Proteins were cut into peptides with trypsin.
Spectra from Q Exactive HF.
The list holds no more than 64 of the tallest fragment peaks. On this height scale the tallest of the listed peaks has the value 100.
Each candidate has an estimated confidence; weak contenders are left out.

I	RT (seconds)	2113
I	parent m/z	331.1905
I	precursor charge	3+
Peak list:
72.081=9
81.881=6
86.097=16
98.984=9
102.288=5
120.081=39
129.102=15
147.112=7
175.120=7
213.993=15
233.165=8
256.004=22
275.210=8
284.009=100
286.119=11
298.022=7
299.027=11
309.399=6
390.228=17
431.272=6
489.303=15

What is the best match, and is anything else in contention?
  NGAFLVDKK - confident, 99%

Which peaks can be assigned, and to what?
72.081: immonium V | 86.097: immonium L/I | 120.081: immonium F | 129.102: y1-18 | 147.112: y1 | 275.210: y2 | 390.228: y3 | 489.303: y4

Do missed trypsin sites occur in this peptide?
Yes, 1; the enzyme did not cut after K8.

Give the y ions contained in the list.
y1, y2, y3 and y4.

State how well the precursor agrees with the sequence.
The error is -0.2 ppm, given a calculated m/z of 331.1906.

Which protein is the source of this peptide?
NADH oxidase (nox, A0A0H2UQZ4, Streptococcus pneumoniae), residues 273 to 281.